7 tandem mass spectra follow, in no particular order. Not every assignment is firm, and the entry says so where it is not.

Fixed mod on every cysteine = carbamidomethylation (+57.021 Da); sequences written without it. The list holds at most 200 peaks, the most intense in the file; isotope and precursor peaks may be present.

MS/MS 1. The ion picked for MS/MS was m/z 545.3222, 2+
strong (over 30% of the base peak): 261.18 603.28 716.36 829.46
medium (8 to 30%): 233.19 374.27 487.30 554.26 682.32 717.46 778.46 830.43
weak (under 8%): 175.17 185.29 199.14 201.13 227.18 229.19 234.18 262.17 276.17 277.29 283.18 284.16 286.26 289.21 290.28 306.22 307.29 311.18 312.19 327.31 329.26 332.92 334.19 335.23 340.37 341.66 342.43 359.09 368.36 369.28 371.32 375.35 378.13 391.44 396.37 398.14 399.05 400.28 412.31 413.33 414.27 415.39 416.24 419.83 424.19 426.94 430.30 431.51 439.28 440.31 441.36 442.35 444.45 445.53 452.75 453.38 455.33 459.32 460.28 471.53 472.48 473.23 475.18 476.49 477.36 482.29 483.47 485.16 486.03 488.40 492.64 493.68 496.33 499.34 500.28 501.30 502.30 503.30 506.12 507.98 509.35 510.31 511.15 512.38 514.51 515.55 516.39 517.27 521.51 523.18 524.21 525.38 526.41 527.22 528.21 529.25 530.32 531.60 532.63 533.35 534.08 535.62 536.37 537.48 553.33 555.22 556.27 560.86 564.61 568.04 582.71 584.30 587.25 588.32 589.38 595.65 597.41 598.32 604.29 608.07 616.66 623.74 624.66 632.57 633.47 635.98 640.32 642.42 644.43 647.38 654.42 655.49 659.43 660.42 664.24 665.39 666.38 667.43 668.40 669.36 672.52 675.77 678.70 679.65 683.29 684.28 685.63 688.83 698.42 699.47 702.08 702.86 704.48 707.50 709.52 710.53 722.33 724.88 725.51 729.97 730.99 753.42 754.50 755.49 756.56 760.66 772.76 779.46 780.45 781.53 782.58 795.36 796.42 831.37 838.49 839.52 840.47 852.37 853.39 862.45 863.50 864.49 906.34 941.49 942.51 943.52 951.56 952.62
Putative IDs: {"FLILPDMLK": "very likely"}
Error: -0.5 ppm
Assigned peaks: 603.28 [y5]; 716.36 [y6 +L]; 829.46 [y7 +I]; 942.51 [y8 +L]; 261.18 [b2 +FL]; 374.27 [b3 +I]; 487.30 [b4 +L]; 830.43 [b7 +PDM]; 682.32 [b6-NH3]; 233.19 [a2]; 459.32 [a4]; 536.37 [precursor-H2O(2+)]; 375.35 [b3 13C]; 488.40 [b4 13C]; 604.29 [y5 13C]; 683.29 [b6-NH3 13C]; 717.46 [y6 13C]; 831.37 [b7 13C]

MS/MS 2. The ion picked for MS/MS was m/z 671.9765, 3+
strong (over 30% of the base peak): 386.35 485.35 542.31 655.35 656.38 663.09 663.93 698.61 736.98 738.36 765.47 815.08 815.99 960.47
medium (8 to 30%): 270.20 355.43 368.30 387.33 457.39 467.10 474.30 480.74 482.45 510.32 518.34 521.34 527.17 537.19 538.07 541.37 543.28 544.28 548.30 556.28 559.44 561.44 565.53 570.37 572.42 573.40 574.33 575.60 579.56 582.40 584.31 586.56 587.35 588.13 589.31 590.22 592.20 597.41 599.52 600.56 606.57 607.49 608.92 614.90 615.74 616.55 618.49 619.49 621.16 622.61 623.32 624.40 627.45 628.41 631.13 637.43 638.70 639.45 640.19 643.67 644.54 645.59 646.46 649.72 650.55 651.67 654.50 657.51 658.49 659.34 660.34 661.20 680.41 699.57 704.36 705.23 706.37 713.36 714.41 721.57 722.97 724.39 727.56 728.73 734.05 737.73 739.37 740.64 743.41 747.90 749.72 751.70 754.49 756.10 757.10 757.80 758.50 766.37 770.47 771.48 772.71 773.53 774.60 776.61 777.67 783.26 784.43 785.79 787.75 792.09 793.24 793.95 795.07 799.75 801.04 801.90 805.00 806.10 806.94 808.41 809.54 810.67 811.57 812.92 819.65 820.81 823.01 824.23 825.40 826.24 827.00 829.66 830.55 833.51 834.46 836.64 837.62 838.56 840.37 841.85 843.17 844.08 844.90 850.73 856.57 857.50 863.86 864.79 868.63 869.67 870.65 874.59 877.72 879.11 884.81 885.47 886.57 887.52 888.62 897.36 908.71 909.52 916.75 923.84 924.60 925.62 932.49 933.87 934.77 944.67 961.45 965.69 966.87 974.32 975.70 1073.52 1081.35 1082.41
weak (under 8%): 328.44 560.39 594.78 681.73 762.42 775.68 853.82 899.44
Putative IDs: not identified

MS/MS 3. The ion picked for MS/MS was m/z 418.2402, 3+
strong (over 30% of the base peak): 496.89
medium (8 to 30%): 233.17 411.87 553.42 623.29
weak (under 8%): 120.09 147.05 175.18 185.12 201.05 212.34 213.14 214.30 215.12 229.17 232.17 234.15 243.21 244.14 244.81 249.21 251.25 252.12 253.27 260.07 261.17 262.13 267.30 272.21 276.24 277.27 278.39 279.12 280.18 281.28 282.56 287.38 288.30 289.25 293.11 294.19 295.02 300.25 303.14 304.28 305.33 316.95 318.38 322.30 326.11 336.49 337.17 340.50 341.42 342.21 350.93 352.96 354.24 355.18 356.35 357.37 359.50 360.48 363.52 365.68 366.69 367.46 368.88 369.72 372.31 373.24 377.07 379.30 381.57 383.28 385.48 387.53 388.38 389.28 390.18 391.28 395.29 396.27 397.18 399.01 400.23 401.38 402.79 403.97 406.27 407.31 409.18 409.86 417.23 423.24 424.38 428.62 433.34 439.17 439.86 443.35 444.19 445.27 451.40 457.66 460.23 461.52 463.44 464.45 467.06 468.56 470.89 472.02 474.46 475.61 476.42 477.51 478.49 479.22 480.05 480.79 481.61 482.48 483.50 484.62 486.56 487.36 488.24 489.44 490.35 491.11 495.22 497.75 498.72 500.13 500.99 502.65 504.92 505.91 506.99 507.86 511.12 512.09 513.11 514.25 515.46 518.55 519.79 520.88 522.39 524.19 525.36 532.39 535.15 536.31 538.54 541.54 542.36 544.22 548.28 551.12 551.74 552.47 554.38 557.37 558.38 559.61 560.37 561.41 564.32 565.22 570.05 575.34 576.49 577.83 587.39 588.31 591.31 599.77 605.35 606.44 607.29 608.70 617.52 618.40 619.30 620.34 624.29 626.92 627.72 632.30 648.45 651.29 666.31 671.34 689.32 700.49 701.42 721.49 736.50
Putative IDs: {"M[+15.9949]ISSAFLRALK": "likely"}
Assigned peaks: 409.86 [y7(2+)]; 496.89 [y9(2+) +SS]; 553.42 [y10(2+) +I]; 261.17 [b2 +M[+15.9949]I]; 233.17 [a2]

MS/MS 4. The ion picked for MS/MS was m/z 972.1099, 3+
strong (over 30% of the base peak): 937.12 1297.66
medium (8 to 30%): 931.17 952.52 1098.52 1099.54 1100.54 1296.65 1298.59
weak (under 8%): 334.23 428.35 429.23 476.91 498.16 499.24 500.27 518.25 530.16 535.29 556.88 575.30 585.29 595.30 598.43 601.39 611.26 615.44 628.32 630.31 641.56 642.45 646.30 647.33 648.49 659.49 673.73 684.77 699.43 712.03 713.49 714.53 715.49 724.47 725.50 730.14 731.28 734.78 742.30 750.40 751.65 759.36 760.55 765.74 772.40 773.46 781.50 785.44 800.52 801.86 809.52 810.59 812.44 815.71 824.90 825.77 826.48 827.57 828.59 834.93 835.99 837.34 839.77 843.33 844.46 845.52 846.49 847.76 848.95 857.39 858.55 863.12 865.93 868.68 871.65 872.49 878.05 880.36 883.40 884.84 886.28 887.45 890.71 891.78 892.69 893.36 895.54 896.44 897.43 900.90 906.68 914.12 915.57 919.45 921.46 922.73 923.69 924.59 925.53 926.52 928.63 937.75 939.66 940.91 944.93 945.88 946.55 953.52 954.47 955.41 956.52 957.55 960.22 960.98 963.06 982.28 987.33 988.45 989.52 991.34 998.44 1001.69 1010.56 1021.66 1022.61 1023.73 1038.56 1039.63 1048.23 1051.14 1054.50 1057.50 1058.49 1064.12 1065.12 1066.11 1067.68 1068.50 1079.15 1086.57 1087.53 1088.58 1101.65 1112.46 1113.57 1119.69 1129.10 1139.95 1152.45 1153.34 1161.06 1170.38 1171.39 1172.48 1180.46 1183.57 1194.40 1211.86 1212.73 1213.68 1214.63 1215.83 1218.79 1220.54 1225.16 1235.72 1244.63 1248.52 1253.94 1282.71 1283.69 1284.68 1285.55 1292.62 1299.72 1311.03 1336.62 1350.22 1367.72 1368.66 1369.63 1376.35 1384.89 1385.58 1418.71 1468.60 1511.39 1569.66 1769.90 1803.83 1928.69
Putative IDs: no peptide assigned

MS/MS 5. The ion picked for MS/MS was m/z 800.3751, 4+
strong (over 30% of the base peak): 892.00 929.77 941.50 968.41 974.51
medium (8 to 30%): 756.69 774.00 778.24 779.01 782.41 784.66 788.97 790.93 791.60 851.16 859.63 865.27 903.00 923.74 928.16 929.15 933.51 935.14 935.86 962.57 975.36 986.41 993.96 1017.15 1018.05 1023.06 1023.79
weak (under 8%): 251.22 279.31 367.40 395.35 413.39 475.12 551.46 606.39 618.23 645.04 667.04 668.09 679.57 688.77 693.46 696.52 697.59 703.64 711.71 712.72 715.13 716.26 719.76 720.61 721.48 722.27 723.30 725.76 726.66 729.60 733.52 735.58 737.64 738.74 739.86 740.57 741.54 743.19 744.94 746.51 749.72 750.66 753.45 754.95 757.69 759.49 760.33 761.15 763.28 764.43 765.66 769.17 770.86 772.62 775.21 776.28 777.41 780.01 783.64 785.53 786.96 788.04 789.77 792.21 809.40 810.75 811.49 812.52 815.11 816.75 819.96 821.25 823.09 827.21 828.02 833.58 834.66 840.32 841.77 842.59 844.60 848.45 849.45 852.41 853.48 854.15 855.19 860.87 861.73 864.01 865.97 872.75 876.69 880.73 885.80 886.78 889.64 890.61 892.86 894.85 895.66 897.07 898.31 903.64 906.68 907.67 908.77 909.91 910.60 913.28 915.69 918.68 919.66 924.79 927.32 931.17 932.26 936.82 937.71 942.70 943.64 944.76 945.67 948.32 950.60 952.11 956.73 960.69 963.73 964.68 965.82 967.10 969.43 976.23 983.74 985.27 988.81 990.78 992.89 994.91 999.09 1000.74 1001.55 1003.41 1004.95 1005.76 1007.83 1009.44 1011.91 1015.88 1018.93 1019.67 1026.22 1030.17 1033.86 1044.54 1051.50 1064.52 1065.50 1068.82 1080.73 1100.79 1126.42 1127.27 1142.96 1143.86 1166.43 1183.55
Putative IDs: unknown

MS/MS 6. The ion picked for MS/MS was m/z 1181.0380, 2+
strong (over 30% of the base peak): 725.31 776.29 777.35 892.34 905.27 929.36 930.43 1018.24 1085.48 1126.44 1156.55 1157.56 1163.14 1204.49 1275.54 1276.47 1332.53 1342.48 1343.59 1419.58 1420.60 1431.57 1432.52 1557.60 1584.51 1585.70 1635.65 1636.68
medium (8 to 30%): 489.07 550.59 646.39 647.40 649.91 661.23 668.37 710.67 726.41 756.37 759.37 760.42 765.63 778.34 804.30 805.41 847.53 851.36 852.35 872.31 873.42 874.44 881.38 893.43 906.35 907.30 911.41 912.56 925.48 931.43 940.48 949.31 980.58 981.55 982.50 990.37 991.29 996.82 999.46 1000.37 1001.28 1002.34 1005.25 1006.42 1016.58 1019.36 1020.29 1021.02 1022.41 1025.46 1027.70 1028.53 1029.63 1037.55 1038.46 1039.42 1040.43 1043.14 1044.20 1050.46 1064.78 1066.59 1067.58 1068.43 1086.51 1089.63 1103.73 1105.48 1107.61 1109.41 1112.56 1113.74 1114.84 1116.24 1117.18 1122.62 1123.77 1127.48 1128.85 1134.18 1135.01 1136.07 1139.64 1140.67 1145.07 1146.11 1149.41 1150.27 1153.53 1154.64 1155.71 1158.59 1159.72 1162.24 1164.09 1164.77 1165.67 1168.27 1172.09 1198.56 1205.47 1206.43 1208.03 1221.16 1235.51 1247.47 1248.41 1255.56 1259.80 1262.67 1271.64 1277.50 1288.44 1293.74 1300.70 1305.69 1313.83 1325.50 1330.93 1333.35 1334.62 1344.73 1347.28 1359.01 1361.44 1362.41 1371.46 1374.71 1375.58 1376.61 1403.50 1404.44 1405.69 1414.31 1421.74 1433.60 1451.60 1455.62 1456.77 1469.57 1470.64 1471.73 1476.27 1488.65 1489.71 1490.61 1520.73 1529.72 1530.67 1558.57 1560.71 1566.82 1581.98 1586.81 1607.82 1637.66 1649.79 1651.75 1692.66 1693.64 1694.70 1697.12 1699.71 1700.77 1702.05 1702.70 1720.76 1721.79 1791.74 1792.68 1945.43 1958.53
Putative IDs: not identified

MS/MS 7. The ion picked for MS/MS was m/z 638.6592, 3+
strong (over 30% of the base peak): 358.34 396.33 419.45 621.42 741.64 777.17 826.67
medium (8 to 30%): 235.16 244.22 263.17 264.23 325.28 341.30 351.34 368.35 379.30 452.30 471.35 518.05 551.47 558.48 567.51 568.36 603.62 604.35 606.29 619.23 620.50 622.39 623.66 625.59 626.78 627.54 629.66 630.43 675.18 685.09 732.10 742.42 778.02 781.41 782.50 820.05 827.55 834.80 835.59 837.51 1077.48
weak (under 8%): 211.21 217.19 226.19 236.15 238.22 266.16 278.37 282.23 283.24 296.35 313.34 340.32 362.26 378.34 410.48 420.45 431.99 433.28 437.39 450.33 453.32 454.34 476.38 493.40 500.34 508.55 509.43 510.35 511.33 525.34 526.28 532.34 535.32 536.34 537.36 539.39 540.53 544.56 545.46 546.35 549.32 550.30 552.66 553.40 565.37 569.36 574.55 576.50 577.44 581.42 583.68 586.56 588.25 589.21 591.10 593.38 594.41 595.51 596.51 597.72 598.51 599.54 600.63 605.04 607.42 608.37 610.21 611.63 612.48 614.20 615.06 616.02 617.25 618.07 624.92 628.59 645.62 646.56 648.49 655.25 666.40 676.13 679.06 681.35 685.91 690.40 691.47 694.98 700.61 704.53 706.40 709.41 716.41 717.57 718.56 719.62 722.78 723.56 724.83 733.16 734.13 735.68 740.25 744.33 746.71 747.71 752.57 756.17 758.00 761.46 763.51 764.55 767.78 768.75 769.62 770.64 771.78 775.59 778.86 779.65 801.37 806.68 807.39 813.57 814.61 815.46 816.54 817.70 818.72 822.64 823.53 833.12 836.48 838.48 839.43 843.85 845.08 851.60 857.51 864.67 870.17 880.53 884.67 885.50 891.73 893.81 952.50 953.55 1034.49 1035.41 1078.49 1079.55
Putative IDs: unassigned

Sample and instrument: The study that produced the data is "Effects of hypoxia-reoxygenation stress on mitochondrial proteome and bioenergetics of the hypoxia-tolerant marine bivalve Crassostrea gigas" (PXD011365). Sample from Magallana gigas. Proteins were proteolysed with trypsin. Fragment m/z values are accurate only to about 0.5.